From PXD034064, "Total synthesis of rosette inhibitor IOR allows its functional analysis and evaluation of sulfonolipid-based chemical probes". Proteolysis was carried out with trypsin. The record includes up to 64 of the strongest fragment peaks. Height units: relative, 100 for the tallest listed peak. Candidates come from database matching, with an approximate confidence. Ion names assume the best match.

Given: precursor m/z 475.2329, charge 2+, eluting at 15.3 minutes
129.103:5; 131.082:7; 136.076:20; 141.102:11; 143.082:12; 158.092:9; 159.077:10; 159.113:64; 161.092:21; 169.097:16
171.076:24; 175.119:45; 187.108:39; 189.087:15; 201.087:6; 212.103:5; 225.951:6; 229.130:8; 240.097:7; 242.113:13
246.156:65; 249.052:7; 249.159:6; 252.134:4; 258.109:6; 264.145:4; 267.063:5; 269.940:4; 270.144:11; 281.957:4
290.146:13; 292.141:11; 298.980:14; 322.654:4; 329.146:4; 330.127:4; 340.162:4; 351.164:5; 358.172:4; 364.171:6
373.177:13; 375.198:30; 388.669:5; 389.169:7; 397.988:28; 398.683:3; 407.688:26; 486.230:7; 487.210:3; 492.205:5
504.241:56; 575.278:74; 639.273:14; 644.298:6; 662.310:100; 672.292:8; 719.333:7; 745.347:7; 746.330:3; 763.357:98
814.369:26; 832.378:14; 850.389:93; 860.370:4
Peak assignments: 131.082 internal-SA-28, 158.092 y1-17, 159.077 internal-SA, 159.113 a2, 161.092 internal-ST-28, 169.097 b2-18, 171.076 internal-ST-18, 175.119 y1, 187.108 b2, 189.087 internal-ST, 201.087 internal-AE, 229.130 y2-17, 246.156 y2, 270.144 b3-18, 322.654 y6-18^2, 330.127 internal-AEE, 358.172 y3-17, 373.177 y7-18^2, 375.198 y3, 389.169 internal-TSAE, 486.230 y4-18, 487.210 y4-17, 504.241 y4, 644.298 y6-18, 662.310 y6, 745.347 y7-18, 746.330 y7-17, 763.357 y7, 832.378 y8-18, 850.389 y8
Best hit: VSTSAEEAR
Certainty: 0.99
Other possibilities: none in contention
Chemical formula: C37H64N12O17
Calculated monoisotopic mass: 948.4512 Da
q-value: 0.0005
Measured neutral mass: 948.451 Da